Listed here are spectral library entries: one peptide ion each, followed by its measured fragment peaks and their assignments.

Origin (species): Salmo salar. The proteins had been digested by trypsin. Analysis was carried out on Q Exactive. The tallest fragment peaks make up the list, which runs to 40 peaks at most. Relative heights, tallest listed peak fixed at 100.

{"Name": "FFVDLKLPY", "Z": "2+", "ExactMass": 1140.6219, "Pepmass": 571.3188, "mass_to_charge": [178.053, 184.073, 210.025, 219.149, 242.186, 267.149, 279.134, 295.144, 328.186, 357.212, 362.171, 392.216, 438.271, 452.285, 456.281, 470.297, 509.241, 541.370, 551.355, 569.365, 583.868, 603.345, 622.312, 666.412, 698.419, 716.433, 748.428, 845.490, 863.510, 881.524, 1043.188], "intensity": [29, 15, 16, 9, 19, 100, 49, 29, 13, 8, 11, 7, 8, 13, 9, 40, 2, 5, 19, 42, 1, 2, 1, 1, 1, 6, 2, 2, 4, 1, 2], "ann": ["", "", "", "", "internal LK", "a2+", "y2+", "b2+", "internal VDL", "internal DLK", "internal FVD", "y3+", "", "", "internal VDLK", "internal DLKL", "b4+", "", "", "", "", "", "b5+", "", "", "", "y6+", "b7-H2O+", "b7+", "", ""]}
P(correct): 99%

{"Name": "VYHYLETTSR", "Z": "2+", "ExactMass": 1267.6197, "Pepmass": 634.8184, "mass_to_charge": [175.119, 199.108, 227.103, 262.119, 266.162, 273.135, 279.145, 301.129, 329.128, 382.186, 387.199, 400.197, 408.187, 440.262, 464.247, 503.751, 519.261, 527.296, 537.229, 558.301, 593.290, 610.273, 652.253, 656.285, 664.353, 706.375, 721.309, 767.284, 811.421, 826.459, 827.444, 838.359, 866.353, 869.437, 940.470, 992.486, 1005.577, 1006.497, 1011.440, 1037.520], "intensity": [19, 13, 17, 13, 12, 24, 59, 33, 5, 7, 7, 32, 7, 16, 17, 33, 20, 18, 8, 27, 18, 15, 22, 5, 19, 62, 11, 100, 16, 12, 13, 16, 44, 99, 7, 7, 6, 17, 5, 18], "ann": ["y1+", "", "", "", "", "", "", "", "", "b3-H2O+", "", "b3+", "", "", "y4+", "y8++", "", "", "", "", "y5+", "", "", "", "", "y6+", "", "", "", "", "", "", "", "y7+", "", "", "", "y8+", "", ""]}
P(correct): 99%